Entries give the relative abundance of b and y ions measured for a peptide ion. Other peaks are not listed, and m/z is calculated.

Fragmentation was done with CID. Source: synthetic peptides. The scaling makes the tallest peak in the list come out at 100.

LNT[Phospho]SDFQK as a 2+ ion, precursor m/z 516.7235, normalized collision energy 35
<peaks>
147.113:3 y1
228.134:57 b2
275.171:8 y2
312.653:2 y5++
409.148:50 b3
422.240:60 y3
460.181:41 y7++
496.180:9 b4
537.267:36 y4
611.207:35 b5
624.299:100 y5
758.276:3 b6
805.313:62 y6
886.334:12 b7
919.356:33 y7
</peaks>

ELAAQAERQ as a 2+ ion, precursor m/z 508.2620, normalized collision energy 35
<peaks>
147.076:11 y1
243.134:19 b2
303.178:72 y2
314.171:20 b3
316.162:8 y5++
351.680:27 y6++
385.208:15 b4
387.199:43 y7++
432.220:77 y3
435.227:30 b8++
443.741:10 y8++
503.257:83 y4
513.267:1 b5
584.304:13 b6
631.316:100 y5
702.353:60 y6
713.346:14 b7
773.390:75 y7
869.448:72 b8
886.474:2 y8
</peaks>

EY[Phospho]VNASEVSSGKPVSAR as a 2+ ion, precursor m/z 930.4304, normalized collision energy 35
<peaks>
333.188:10 y3
373.080:2 b2
432.257:1 y4
472.148:2 b3
494.283:1 y10++
529.309:100 y5
586.191:1 b4
602.320:4 y12++
637.839:8 y13++
657.404:13 y6
694.860:17 y14++
714.426:19 y7
744.260:14 b6
801.458:28 y8
865.909:9 y16++
873.303:17 b7
888.490:74 y9
972.371:10 b8
987.558:35 y10
1059.403:3 b9
1116.601:15 y11
1146.435:2 b10
1203.633:33 y12
1274.670:9 y13
1331.552:13 b12
1388.713:5 y14
1527.673:5 b14
1685.742:2 b16
</peaks>

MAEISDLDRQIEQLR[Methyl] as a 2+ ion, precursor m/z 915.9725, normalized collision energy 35
<peaks>
302.219:2 y2
332.127:8 b3
430.277:20 y3
445.212:3 b4
478.785:73 y7++
516.245:3 b9++
532.244:2 b5
536.299:3 y8++
559.320:9 y4
580.274:1 b10++
592.841:100 y9++
636.816:3 b11++
647.271:3 b6
650.354:5 y10++
672.404:11 y5
693.870:7 y11++
701.338:2 b12++
750.412:44 y12++
760.355:2 b7
765.367:3 b13++
800.462:13 y6
814.934:8 y13++
821.909:4 b14++
850.452:3 y14++
875.382:8 b8
956.564:19 y7
1031.483:8 b9
1071.591:1 y8
1159.541:6 b10
1184.675:2 y9
1272.625:14 b11
1299.702:1 y10
1401.668:39 b12
1529.726:10 b13
1642.811:20 b14
</peaks>

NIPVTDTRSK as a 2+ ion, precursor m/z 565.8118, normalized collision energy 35
<peaks>
228.134:4 b2
452.248:100 y8++
491.294:4 y4
508.790:1 y9++
707.368:4 y6
806.437:1 y7
903.489:32 y8
</peaks>

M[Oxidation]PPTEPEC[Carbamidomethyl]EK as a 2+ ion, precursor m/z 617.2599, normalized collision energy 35
<peaks>
245.095:5 b2
436.186:4 y3
443.196:2 b4
495.216:100 y8++
543.742:14 y9++
572.238:15 b5
662.281:42 y5
791.324:11 y6
798.334:2 b7
892.372:10 y7
989.424:56 y8
1086.477:4 y9
1087.407:4 b9
</peaks>

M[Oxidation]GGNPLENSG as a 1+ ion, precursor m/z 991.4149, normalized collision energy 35
<peaks>
376.129:4 b4
406.157:1 y4
586.265:23 b6
616.294:100 y6
715.308:68 b7
730.337:8 y7
787.358:6 y8
829.351:31 b8
844.380:98 y9
916.383:42 b9
</peaks>

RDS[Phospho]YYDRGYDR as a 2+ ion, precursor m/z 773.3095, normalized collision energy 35
<peaks>
272.135:86 b2
290.146:3 y2
440.647:1 b6++
510.231:7 y4
602.197:2 b4
628.740:4 b9++
637.746:25 y9++
666.332:40 y5
686.254:17 b10++
695.259:33 y10++
765.260:36 b5
781.359:2 y6
880.287:63 b6
1036.388:3 b7
1107.485:3 y8
1256.473:18 b9
1274.484:100 y9
1371.500:52 b10
1389.511:1 y10
</peaks>

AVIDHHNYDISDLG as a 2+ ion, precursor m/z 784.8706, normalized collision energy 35
<peaks>
391.182:3 y4
475.728:1 b8++
504.266:1 y5
533.241:9 b9++
589.783:9 b10++
619.293:3 y6
633.299:10 b11++
673.342:5 b6
690.813:100 b12++
699.818:3 y12++
747.355:78 b13++
749.352:3 y13++
950.448:8 b8
1065.475:9 b9
1170.517:3 y10
1178.559:17 b10
</peaks>

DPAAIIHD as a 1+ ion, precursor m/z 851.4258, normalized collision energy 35
<peaks>
271.104:6 y2
284.124:2 b3
355.161:9 b4
384.188:11 y3
468.245:23 b5
497.272:3 y4
568.309:8 y5
581.329:29 b6
639.346:8 y6
718.388:30 b7
736.399:100 y7
</peaks>

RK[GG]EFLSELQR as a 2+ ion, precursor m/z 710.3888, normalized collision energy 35
<peaks>
303.178:7 y2
399.246:15 b2
416.262:67 y3
438.240:2 b6++
446.748:3 y7++
502.762:4 b7++
511.269:8 y8++
528.289:27 b3
545.304:13 y4
559.304:5 b8++
623.333:5 b9++
632.336:29 y5
675.357:14 b4
745.420:16 y6
788.441:34 b5
875.473:13 b6
892.489:42 y7
1004.516:100 b7
1021.531:21 y8
1117.600:27 b8
1245.659:45 b9
1263.669:28 y9
</peaks>

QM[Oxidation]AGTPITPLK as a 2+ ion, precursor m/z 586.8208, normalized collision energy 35
<peaks>
357.250:19 y3
458.297:19 y4
668.434:100 y6
769.482:5 y7
826.503:8 y8
897.540:14 y9
1044.576:3 y10
</peaks>